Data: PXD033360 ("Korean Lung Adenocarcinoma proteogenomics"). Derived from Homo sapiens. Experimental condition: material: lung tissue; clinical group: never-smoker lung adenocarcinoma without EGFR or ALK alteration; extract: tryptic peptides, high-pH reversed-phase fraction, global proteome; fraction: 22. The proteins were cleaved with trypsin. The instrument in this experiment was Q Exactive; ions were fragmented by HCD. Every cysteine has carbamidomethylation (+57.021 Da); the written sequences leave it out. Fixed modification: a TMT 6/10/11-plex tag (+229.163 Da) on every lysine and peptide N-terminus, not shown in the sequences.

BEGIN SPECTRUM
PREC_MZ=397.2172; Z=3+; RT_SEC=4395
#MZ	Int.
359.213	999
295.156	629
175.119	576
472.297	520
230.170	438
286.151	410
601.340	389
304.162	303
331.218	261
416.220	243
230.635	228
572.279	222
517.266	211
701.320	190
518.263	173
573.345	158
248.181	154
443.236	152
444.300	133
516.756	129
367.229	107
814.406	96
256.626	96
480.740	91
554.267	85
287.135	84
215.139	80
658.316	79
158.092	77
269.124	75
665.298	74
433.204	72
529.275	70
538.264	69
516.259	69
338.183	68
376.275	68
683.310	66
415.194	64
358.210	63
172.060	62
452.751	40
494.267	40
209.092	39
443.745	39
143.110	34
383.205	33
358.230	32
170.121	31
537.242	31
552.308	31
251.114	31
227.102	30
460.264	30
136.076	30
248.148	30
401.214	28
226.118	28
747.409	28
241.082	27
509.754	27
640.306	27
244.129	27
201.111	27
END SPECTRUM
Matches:
1. EIEERER [0.80]
2. ELEERER [0.15]
Observed mass: 1188.630 Da
Marked peaks for the leading candidate:
158.092,y1-NH3
175.119,y1
230.170,cleaved tag
230.635,y3 2+
286.151,y2-H2O
287.135,y2-NH3
295.156,y4 2+
304.162,y2
331.218,a1
359.213,b1
415.194,internal-EER
416.220,y6 2+
443.236,y3-NH3
443.745,b5 2+
444.300,a2
460.264,y3
472.297,b2
572.279,y4-NH3
573.345,a3
601.340,b3
701.320,y5-NH3
814.406,y6-NH3